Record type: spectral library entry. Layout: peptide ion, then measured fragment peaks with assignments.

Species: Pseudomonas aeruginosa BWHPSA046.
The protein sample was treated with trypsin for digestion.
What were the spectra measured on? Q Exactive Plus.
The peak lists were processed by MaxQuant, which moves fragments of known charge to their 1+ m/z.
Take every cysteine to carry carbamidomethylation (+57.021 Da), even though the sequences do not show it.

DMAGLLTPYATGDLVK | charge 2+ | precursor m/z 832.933
120.081 53
127.087 119
129.102 48 y1-18
130.065 43
130.087 35 y1-17
136.076 119 immonium Y
143.118 150 GL-28 internal
147.113 48 y1
159.092 106
171.077 56
171.113 99 GL internal
175.119 122
185.129 46
186.087 62
197.128 37 LT-18 internal
199.182 47
215.140 36 LT internal
219.080 179 a2
228.135 83
242.150 87 AGL internal
247.075 135 b2
288.099 45
311.172 52
313.188 64
318.112 66 b3
355.071 78
357.177 66
358.108 43
373.193 39 MAGL internal
375.133 279 b4
384.224 92
386.171 43
412.222 85
443.198 76
460.221 107 a5
472.325 40
486.270 44
488.216 201 b5
531.317 40 y5
632.366 103 y6
642.429 318
703.400 58 y7
718.359 84
741.502 81
796.431 58
799.431 52
805.389 126
817.426 85
819.395 74
904.456 62
932.475 83
945.499 53 y9-18
961.479 34
963.515 999 y9
983.599 36
995.501 40
1017.549 70
1020.536 39
1026.490 47
1064.560 713 y10
1079.546 159
1177.643 496 y11
1347.748 54 y13
1584.901 37
Chance of being right: 99%

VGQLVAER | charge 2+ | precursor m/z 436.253
70.066 44
72.082 999 immonium V
84.045 61 immonium E-18
84.081 75
86.097 128 immonium L/I
88.040 21
101.071 302 immonium Q
110.072 71
112.087 28 immonium R-17
120.081 46
127.087 62
129.102 114 a2
136.076 18
147.112 16
152.143 19
155.081 16
157.097 125 b2
157.133 16
158.092 26 y1-17
169.061 18
174.124 45
175.119 180 y1
186.087 87 GQ internal
197.128 32
200.140 32
201.086 16 AE internal
214.155 22 QL-28 internal
221.103 34
226.155 23
237.637 33 y4^2
242.151 19 QL internal
249.098 70
254.150 41
257.161 35 a3
267.109 73
271.177 22
285.156 251 b3
299.172 35 GQL internal
304.161 43 y2
324.192 17
353.217 32
358.172 24 y3-17
362.182 27
370.244 33 a4
373.219 53
375.197 285 y3
378.207 16 y7-17^2
398.240 61 b4
414.257 20
426.251 24
474.267 472 y4
488.317 17
489.323 70
587.351 464 y5
600.344 272
602.401 18
603.410 72
697.399 289
698.384 42 y6-17
715.407 109 y6
740.468 30
754.414 23 y7-18
755.407 98 y7-17
772.430 491 y7
Chance of being right: 99%

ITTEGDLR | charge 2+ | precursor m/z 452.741
69.071 44
70.066 51
70.205 14
72.082 45
74.061 63 immonium T
84.045 56 immonium E-18
86.097 999 immonium L/I
101.071 14
102.055 24 immonium E
110.071 14
120.081 11
125.107 13
127.086 12
130.086 13
136.075 22
142.123 100
148.061 12
152.107 12
152.143 15
159.076 13
167.092 35
169.133 35
173.128 37
175.119 71 y1
183.112 33
185.091 24 TT-18 internal
187.144 284 a2
197.128 63 b2-18
201.123 44
203.103 43 TT internal
213.087 15 TE-18 internal
215.139 130 b2
231.097 22 TE internal
259.093 14
271.176 14 y2-17
288.203 434 y2
298.175 26 b3-18
345.673 16 y6^2
365.019 16
365.179 25
379.206 29
430.757 15
446.268 24
460.251 145 y4
468.169 21
513.276 36
583.387 21
589.293 145 y5
609.259 18
631.351 44
646.310 19
672.327 43 y6-18
674.352 13
690.341 597 y6
702.391 90
711.445 23
755.368 242
773.374 22 y7-18
789.418 111
791.387 352 y7
801.360 21
805.414 11
885.445 22
905.534 45
Chance of being right: 99%

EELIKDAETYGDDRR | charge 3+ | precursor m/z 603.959
127.087 143
129.102 165
133.061 72
136.076 378 immonium Y
143.118 50
158.209 44
166.114 161 y2^2
173.129 117
175.119 354 y1
187.071 93 DA internal
197.356 50
213.088 56
216.098 53
223.628 120 y3^2
231.098 120 a2
233.132 58
257.593 50
258.109 102
259.094 259 b2
321.709 88
331.222 90 y2
441.705 58 y7^2
447.255 68
561.286 71
594.787 62
595.801 70
629.305 145
700.362 71
719.850 166 y12^2
735.883 121
751.412 78
776.396 184 y13^2
778.368 93
852.459 185
945.462 73
1082.492 373 y9
1197.519 398 y10
1325.615 625 y11
1791.851 999
Chance of being right: 99%